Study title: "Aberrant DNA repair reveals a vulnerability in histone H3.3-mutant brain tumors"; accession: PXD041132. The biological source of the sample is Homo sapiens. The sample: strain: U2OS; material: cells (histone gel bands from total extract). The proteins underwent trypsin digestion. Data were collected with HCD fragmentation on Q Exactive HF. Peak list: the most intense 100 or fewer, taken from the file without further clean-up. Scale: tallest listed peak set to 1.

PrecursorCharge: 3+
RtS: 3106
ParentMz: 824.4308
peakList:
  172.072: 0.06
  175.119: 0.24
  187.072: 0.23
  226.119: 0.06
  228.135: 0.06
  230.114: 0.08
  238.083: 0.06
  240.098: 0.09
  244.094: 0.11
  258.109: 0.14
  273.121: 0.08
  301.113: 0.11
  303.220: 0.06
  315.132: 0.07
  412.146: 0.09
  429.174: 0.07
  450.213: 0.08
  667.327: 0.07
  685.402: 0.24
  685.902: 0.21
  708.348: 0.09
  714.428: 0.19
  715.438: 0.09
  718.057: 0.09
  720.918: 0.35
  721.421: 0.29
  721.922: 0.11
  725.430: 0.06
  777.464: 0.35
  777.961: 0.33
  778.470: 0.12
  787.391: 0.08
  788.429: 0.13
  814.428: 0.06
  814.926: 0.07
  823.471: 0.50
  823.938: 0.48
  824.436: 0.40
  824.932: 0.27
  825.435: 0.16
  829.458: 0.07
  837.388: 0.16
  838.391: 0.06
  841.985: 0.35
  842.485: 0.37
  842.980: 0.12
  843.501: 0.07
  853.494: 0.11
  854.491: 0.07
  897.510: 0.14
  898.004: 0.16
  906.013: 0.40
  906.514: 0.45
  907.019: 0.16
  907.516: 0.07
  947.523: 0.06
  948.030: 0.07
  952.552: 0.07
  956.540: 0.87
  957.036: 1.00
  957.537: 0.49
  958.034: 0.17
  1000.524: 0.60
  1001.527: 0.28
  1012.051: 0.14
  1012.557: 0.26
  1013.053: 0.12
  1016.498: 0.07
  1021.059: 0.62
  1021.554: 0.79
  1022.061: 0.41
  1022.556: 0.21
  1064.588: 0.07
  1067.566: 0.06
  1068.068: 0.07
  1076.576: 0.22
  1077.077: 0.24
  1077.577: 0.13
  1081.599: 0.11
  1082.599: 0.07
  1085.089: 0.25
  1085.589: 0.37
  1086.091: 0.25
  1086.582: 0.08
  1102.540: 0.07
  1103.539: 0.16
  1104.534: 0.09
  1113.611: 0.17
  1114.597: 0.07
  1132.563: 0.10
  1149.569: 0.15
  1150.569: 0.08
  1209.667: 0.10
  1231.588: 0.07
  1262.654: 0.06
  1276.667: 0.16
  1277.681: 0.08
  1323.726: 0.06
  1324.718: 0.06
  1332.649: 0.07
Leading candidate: VRQLVEQVEQIQK(+56.03)EQNYQR
Certainty: 0.85
Competing matches: anything else (confidence 0.15)
Modifications: propionylation on K13
Elemental formula: C106H175N33O35
Calculated monoisotopic mass: 2470.2928 Da
Precursor mass error: -9.0 ppm
Bond coverage: 10 of 18
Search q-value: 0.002
Observed mass: 2470.271 Da
Explained peaks:
y1	175.119
y5	708.348
b6	725.430
parent³⁺	824.436
y6	837.388
y6 M+1	838.391
b7	853.494
b7 M+1	854.491
b8	952.552
b9-NH3	1064.588
b17-NH3²⁺	1076.576
b17-NH3²⁺ M+1	1077.077
b17-NH3²⁺ M+2	1077.577
b9	1081.599
b9 M+1	1082.599
b17²⁺	1085.089
b17²⁺ M+1	1085.589
b17²⁺ M+2	1086.091
y8-NH3	1132.563
y8	1149.569
y8 M+1	1150.569
b10	1209.667
y9	1262.654